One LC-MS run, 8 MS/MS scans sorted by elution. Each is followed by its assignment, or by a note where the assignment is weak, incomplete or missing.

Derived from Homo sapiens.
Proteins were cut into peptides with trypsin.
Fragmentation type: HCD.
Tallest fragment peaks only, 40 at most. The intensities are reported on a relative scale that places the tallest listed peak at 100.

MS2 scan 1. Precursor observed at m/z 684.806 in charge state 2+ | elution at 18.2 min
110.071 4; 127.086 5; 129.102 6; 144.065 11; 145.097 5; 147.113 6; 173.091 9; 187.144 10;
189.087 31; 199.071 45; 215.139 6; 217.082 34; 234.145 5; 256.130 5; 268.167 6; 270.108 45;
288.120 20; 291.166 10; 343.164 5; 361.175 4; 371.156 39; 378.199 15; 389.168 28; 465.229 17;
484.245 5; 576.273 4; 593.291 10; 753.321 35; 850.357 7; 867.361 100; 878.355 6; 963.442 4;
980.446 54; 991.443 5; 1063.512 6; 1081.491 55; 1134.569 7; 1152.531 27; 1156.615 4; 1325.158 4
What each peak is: y1 (147.113), y2 (234.145), y3 (291.166), y4 (378.199), y5 (465.229), y6 (593.291), y7 (753.321), y8 (867.361), y9 (980.446), y10 (1081.491), y11 (1152.531), b2 (217.082), b3 (288.120), b4 (389.168), y1-H2O (129.102), y4-NH3 (361.175), b2-H2O (199.071), b3-H2O (270.108), b4-H2O (371.156), b5-H2O (484.245), a2 (189.087), TA-CO internal (145.097), TA internal (173.091), TL-CO internal (187.144), TL internal (215.139)
Ranked matches:
1. DTATLNC[Carbamidomethyl]QSSGSK	0.99
Bond coverage: 11 of 12 | Measured neutral mass: 1367.597 Da | Order taken from the database: D1-T2

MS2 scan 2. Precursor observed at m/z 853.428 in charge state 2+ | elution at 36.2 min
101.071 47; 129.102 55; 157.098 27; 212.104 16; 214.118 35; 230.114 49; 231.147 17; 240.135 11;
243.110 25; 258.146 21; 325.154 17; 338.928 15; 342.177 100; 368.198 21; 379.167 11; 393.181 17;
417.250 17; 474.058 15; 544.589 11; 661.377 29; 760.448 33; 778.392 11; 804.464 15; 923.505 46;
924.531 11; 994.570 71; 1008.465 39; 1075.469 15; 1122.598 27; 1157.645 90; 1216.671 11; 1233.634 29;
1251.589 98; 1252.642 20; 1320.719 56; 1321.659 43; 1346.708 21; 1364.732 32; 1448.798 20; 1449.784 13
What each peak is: y7 (923.505), b2 (157.098), b3 (258.146), b3-H2O (240.135), b4-H2O (368.198), a2 (129.102), Imm-Q (101.071)
Ranked matches:
1. GVTQYYAYVTERQK	0.60
Measured neutral mass: 1704.841 Da

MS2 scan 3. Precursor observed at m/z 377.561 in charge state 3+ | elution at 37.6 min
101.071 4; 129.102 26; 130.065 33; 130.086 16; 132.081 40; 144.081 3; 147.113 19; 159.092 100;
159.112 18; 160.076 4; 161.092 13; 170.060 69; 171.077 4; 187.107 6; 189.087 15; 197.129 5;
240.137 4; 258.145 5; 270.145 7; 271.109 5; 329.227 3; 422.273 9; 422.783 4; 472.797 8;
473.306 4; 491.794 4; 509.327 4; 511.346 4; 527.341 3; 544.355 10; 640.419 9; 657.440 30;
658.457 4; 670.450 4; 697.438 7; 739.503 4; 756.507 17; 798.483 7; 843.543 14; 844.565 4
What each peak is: y1 (147.113), y4 (544.355), y5 (657.440), y5++ (329.227), y6 (756.507), y7 (843.543), y7++ (422.273), y8++ (472.797), y1-H2O (129.102), y1-NH3 (130.086), y2-NH3 (258.145), y5-NH3 (640.419), SV-CO internal (159.112), TS-CO internal (161.092), TS-H2O internal (171.077), SV internal (187.107), TS internal (189.087), Imm-Q (101.071), Imm-W (159.092)
Ranked matches:
1. WTSVIRLQK	0.99
Bond coverage: 6 of 8 | Measured neutral mass: 1129.661 Da | Order taken from the database: R6-Q8

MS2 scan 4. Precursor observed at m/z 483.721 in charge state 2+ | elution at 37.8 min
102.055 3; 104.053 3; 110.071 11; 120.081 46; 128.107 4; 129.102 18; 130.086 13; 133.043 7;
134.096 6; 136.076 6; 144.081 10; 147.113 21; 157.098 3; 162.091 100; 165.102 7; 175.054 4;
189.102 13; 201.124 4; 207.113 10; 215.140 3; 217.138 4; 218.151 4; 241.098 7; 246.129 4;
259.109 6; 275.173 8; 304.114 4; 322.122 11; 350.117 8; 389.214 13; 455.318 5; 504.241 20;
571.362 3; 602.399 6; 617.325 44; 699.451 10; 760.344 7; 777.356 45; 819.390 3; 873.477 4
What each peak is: y1 (147.113), y2 (218.151), y3 (275.173), y4 (389.214), y5 (504.241), y6 (617.325), y7 (777.356), b2 (350.117), y1-H2O (129.102), y1-NH3 (130.086), y2-NH3 (201.124), a1 (162.091), a2 (322.122), Imm-F (120.081), Imm-C(cam) (133.043)
Ranked matches:
1. [Acetyl]-FC[Carbamidomethyl]LDNGAK	0.99
Bond coverage: 7 of 7 | Measured neutral mass: 965.427 Da | Order taken from the database: none

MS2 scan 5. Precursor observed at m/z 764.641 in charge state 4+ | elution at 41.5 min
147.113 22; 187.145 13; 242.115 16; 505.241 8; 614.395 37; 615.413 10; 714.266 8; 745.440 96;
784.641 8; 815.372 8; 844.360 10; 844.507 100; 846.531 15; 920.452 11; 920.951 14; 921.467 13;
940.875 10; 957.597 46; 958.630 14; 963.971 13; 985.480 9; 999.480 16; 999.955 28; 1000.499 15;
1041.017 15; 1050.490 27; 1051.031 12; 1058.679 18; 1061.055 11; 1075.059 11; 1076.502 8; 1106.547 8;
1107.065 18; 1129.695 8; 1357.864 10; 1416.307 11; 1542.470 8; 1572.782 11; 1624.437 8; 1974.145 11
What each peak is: y1 (147.113), y5 (614.395), y6 (745.440), y7 (844.507), y8 (957.597), y10 (1129.695), b14++ (815.372), b18++ (999.480), b20++ (1106.547)
Ranked matches:
1. SGNEGREFYM[Oxidation]RQTGPISATLVMTRPIK	0.90
Bond coverage: 8 of 26 | Measured neutral mass: 3054.535 Da | Order taken from the database: S1-G14, P15-S17, T23-I26

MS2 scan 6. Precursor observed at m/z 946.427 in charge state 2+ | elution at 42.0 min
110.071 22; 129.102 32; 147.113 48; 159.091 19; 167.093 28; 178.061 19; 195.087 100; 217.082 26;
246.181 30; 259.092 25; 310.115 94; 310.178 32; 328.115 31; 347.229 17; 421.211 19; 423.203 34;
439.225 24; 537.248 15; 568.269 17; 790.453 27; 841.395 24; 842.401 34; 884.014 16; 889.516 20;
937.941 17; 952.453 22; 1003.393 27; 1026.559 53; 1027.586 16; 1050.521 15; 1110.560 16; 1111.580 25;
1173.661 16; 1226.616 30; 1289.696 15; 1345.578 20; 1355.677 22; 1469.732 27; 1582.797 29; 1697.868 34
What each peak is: y1 (147.113), y2 (310.178), y3 (439.225), y4 (568.269), y6 (841.395), y9 (1110.560), b2 (195.087), b3 (310.115), b4 (423.203), b5 (537.248), y3-H2O (421.211), a2 (167.093), Imm-H (110.071), Imm-W (159.091), y6 isotope (842.401)
Ranked matches:
1. GHDLNEDGLVSWEEYK isolated at M+1	0.90
Bond coverage: 10 of 15 | Measured neutral mass: 1890.839 Da (M+1 peak) | Order taken from the database: G1-H2, E6-D7, G8-V10, S11-W12

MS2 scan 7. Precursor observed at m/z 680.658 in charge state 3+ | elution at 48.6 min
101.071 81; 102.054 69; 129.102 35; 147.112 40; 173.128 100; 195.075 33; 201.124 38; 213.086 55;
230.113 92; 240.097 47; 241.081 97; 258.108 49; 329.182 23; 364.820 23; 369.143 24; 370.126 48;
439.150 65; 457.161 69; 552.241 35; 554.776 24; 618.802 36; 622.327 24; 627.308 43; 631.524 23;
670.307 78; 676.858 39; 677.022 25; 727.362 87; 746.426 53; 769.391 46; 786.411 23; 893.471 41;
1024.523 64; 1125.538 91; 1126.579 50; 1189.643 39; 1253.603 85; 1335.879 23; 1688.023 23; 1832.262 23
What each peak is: y1 (147.112), y6 (746.426), y9 (1125.538), y10 (1253.603), y10++ (627.308), y12++ (727.362), b2 (258.108), y1-H2O (129.102), b2-H2O (240.097), b2-NH3 (241.081), b3-H2O (369.143), b3-NH3 (370.126), b4-NH3 (457.161), b6-H2O (670.307), a1 (101.071), a2 (230.113), SI-CO internal (173.128), SI internal (201.124), TVQ internal (329.182), Imm-E (102.054)
Ranked matches:
1. QEESITVQTMM[Oxidation]NTLRDK	0.55
2. QEESITVQTM[Oxidation]MNTLRDK	0.30
Measured neutral mass: 2038.952 Da

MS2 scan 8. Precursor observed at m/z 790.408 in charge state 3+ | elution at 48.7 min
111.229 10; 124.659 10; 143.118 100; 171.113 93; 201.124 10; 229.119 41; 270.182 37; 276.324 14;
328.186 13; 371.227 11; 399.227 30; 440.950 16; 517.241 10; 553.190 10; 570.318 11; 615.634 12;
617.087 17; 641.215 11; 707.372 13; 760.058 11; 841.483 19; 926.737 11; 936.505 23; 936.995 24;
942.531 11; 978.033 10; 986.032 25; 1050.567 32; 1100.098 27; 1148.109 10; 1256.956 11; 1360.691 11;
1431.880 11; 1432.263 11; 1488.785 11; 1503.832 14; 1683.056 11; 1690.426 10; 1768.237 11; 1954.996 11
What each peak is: b2 (171.113), b3 (270.182), b4 (399.227), a2 (143.118), a4 (371.227), VVE internal (328.186)
Ranked matches:
1. AVVEVDESGTRAAAATGTIFTFR	0.60
Measured neutral mass: 2368.202 Da